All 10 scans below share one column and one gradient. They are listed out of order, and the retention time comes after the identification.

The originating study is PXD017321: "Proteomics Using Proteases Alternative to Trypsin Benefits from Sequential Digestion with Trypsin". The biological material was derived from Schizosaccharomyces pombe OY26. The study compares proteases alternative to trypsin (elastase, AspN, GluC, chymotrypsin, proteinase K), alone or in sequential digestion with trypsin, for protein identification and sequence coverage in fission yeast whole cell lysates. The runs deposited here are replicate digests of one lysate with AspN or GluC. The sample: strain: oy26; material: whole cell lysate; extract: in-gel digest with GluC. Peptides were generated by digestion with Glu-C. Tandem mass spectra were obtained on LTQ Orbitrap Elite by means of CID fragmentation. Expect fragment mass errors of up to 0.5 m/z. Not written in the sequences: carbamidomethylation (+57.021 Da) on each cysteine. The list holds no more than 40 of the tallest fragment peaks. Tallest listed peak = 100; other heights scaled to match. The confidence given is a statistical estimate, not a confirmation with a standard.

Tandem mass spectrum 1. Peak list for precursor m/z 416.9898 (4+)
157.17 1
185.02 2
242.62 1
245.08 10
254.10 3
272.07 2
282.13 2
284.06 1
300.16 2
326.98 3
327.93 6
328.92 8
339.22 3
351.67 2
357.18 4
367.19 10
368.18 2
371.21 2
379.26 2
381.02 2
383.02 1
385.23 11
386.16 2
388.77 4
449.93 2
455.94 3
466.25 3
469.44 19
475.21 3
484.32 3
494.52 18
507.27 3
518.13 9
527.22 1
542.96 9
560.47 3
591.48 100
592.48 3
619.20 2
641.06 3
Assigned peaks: {"245.08": "y2 +PE", "507.27": "y8^2+", "542.96": "y9^2+ +A", "591.48": "y10^2+ +P", "641.06": "y11^2+ +V", "494.52": "y13^3+ +SL", "518.13": "y14^3+ +A", "385.23": "b4", "484.32": "b5 +V", "254.10": "b3-H2O", "367.19": "b4-H2O", "466.25": "b5-H2O", "368.18": "b4-H2O isotope", "386.16": "b4 isotope"}
Possible sequences:
#1 LASLVPADKFKLHPE (high, 99%)
RT: 74.3 min

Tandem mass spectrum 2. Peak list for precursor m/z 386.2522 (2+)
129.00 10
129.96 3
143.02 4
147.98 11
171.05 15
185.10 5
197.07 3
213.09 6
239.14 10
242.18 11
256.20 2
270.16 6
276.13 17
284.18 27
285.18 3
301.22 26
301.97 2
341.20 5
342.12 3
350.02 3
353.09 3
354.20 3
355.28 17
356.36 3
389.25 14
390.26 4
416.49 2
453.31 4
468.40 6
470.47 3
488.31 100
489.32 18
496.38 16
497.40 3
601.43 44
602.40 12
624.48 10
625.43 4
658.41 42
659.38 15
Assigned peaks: {"147.98": "y1 +E", "276.13": "y2 +K", "389.25": "y3 +L", "488.31": "y4 +V", "601.43": "y5 +I", "301.22": "y5^2+", "658.41": "y6 +G", "171.05": "b2 +LG", "284.18": "b3 +I", "496.38": "b5 +VL", "624.48": "b6 +K", "143.02": "a2", "256.20": "a3", "355.28": "a4", "468.40": "a5", "390.26": "y3 isotope", "489.32": "y4 isotope", "497.40": "b5 isotope", "602.40": "y5 isotope", "625.43": "b6 isotope", "659.38": "y6 isotope"}
Possible sequences:
#1 LGIVLKE (high, 99%)
RT: 71.0 min

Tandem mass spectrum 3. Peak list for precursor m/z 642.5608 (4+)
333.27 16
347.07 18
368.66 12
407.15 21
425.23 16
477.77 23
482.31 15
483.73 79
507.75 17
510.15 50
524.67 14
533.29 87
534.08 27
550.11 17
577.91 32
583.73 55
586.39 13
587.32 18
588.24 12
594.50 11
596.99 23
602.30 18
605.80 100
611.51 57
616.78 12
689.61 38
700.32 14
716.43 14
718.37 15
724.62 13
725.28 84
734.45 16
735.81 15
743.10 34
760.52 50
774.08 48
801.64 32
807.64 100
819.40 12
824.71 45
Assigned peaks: {"718.37": "y6", "819.40": "y7 +T", "333.27": "b5^2+", "368.66": "b6^2+ +A", "689.61": "b12^2+", "725.28": "b13^2+ +A", "483.73": "b13^3+", "760.52": "b14^2+ +A", "824.71": "b15^2+ +Q", "583.73": "b16^3+ +T", "774.08": "b21^3+", "700.32": "y6-H2O", "533.29": "b9^2+ or b4-NH3", "550.11": "b4 or b15^3+"}
Possible sequences:
#1 RQQHDASNQPSQAAQTTINKNTE (high, 99%)
RT: 40.6 min

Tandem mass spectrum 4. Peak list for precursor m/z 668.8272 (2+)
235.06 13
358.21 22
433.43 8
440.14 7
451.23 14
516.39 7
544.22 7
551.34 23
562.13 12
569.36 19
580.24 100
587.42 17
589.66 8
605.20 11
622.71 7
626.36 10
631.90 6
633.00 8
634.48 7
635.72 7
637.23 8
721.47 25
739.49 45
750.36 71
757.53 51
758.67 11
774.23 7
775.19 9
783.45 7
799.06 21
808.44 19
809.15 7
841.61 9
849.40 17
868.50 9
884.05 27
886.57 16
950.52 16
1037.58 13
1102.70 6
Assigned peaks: {"235.06": "y2 +SE", "451.23": "y4 +SE", "580.24": "y5 +E", "750.36": "y7 +GI", "849.40": "y8 +V", "950.52": "y9 +T", "1037.58": "y10 +S", "587.42": "b6", "757.53": "b8 +GI", "886.57": "b9 +E", "1102.70": "b11 +SE", "569.36": "b6-H2O", "626.36": "b7-H2O", "739.49": "b8-H2O", "868.50": "b9-H2O", "758.67": "b8 isotope"}
Possible sequences:
#1 SVLSTVGIESESE (high, 99%)
RT: 93.7 min

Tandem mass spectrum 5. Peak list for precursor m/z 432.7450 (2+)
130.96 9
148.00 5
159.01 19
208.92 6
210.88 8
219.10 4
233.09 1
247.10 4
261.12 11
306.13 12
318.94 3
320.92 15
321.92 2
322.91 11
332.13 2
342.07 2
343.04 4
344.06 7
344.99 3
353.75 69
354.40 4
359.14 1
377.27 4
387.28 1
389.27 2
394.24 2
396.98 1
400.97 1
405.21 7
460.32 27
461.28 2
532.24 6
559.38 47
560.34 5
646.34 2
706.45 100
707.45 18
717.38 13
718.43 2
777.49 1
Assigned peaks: {"148.00": "y1 +E", "219.10": "y2 +A", "332.13": "y3 +L", "460.32": "y4 +K", "559.38": "y5 +V", "706.45": "y6 +F", "353.75": "y6^2+", "389.27": "y7^2+ +A", "159.01": "b2 +SA", "306.13": "b3 +F", "405.21": "b4 +V", "646.34": "b6 +KL", "717.38": "b7 +A", "377.27": "a4", "130.96": "a2 or y1-NH3", "461.28": "y4 isotope", "560.34": "y5 isotope", "707.45": "y6 isotope", "718.43": "b7 isotope"}
Possible sequences:
#1 SAFVKLAE (high, 99%)
RT: 65.9 min

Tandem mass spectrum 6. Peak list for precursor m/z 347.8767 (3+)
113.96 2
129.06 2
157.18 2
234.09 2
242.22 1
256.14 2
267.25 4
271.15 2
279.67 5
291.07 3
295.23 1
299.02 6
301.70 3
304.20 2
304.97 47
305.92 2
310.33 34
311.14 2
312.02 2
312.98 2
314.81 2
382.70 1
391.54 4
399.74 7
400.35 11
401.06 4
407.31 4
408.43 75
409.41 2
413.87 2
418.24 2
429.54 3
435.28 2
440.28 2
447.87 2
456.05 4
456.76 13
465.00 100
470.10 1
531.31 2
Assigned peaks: {"304.20": "y2 +RE", "418.24": "y3 +N", "531.31": "y4 +I", "408.43": "y6^2+ +KR", "465.00": "y7^2+ +L", "310.33": "y7^3+", "447.87": "b7^2+", "400.35": "y3-H2O", "456.76": "y7-NH3^2+"}
Possible sequences:
#1 [Acetyl]-ALKRINRE (high, 99%)
RT: 42.1 min

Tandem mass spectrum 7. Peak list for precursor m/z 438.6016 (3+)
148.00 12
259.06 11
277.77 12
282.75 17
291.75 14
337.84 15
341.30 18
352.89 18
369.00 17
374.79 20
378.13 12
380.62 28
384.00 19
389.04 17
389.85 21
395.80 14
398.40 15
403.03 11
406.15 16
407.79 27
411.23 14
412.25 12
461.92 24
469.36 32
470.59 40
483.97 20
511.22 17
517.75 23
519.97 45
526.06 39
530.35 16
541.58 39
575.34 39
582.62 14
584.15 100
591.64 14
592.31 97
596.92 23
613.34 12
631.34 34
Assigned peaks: {"148.00": "y1 +E", "631.34": "y5", "341.30": "b3 +RIA", "469.36": "b4 +K", "582.62": "b5 +I", "291.75": "b5^2+", "470.59": "b8^2+ +TKQ", "519.97": "b9^2+ +V", "584.15": "b10^2+ +Q", "259.06": "y2-NH3"}
Possible sequences:
#1 RIAKITKQVQE (high, 99%)
RT: 35.0 min

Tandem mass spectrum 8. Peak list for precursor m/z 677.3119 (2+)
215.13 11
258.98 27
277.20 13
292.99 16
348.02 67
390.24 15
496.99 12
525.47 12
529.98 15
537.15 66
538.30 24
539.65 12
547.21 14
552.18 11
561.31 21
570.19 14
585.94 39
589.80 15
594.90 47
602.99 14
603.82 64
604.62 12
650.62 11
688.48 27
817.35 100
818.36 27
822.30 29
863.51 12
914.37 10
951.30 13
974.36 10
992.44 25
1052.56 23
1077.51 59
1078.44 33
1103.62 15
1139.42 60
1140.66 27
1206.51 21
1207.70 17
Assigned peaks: {"277.20": "y2 +EE", "537.15": "y4 +PY", "822.30": "y6 +RE", "951.30": "y7 +E", "1139.42": "y9 +ST", "570.19": "y9^2+", "215.13": "b2 +LT", "817.35": "b7", "914.37": "b8 +P", "1077.51": "b9 +Y", "1206.51": "b10 +E", "603.82": "b10^2+", "258.98": "y2-H2O", "561.31": "y9-H2O^2+", "538.30": "y4 isotope", "818.36": "b7 isotope", "1078.44": "b9 isotope", "1207.70": "b10 isotope"}
Possible sequences:
#1 LTSTEREPYEE (high, 99%)
RT: 50.1 min

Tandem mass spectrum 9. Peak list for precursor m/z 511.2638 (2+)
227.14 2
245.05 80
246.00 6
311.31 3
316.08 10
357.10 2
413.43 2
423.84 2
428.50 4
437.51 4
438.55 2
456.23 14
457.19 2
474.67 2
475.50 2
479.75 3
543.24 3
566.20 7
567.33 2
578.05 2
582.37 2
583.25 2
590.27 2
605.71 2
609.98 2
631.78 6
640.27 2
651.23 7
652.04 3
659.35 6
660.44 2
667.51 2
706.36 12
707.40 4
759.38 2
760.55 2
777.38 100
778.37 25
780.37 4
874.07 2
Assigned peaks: {"245.05": "y2 +PE", "316.08": "y3 +A", "566.20": "y5 +SY", "780.37": "y7 +DV", "357.10": "b3 +KID", "456.23": "b4 +V", "543.24": "b5 +S", "706.36": "b6 +Y", "777.38": "b7 +A", "759.38": "b7-H2O", "457.19": "b4 isotope", "567.33": "y5 isotope", "707.40": "b6 isotope", "778.37": "b7 isotope"}
Possible sequences:
#1 KIDVSYAPE (high, 99%)
RT: 62.9 min

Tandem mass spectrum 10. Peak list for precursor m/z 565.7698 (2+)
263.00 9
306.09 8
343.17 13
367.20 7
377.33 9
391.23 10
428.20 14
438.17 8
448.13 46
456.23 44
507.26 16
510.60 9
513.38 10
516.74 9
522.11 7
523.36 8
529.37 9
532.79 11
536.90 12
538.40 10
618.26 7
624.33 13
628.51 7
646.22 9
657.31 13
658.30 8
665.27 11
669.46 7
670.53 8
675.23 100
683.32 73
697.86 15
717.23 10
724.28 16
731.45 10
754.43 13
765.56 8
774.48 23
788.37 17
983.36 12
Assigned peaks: {"263.00": "y2 +DE", "448.13": "y4 +AN", "618.26": "y6 +GI", "675.23": "y7 +G", "788.37": "y8 +L", "343.17": "b4", "456.23": "b5 +L", "513.38": "b6 +G", "683.32": "b8 +GI", "754.43": "b9 +A", "983.36": "b11 +ND", "657.31": "y7-H2O", "438.17": "b5-H2O", "665.27": "b8-H2O", "428.20": "a5"}
Possible sequences:
#1 AAEALGGIANDE (high, 99%)
RT: 75.8 min